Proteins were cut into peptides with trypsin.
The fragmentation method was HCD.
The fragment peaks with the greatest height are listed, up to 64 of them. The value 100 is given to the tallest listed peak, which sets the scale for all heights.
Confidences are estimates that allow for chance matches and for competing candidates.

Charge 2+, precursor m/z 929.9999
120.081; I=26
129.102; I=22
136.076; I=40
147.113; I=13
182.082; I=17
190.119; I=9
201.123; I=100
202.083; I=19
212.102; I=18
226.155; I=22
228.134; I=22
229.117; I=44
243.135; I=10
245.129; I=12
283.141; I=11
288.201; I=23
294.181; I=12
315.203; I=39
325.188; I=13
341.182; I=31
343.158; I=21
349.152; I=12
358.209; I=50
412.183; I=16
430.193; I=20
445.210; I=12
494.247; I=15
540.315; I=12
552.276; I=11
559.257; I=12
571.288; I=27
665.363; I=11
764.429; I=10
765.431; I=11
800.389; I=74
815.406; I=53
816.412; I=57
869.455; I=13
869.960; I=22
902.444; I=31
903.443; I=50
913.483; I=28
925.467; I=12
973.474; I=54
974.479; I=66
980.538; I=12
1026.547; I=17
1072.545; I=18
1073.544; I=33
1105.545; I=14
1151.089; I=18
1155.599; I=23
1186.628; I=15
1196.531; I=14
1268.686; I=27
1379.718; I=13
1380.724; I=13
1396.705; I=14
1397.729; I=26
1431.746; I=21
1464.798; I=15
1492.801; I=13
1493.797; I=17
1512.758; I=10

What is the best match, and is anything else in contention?
SLVQYIELLPNADDIR
Confidence: 99%

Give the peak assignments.
288.201 y2, 800.389 y7, 1026.547 y9, 1155.599 y10, 1268.686 y11, 1431.746 y12, 201.123 b2, 571.288 y5-H2O, 816.412 b7-NH3, 283.141 int PNA, 325.188 int LPN, 136.076 imm(Y)
Apparently also in the isolation window: DLNSFLDDQPKDPNLVASPFGGYFK, 3+, precursor 928.79. Ions: 147.113 y1, 229.117 b2, 294.181 y2, 430.193 b4, 815.406 y7, 902.444 y8, 973.474 y9, 1072.545 y10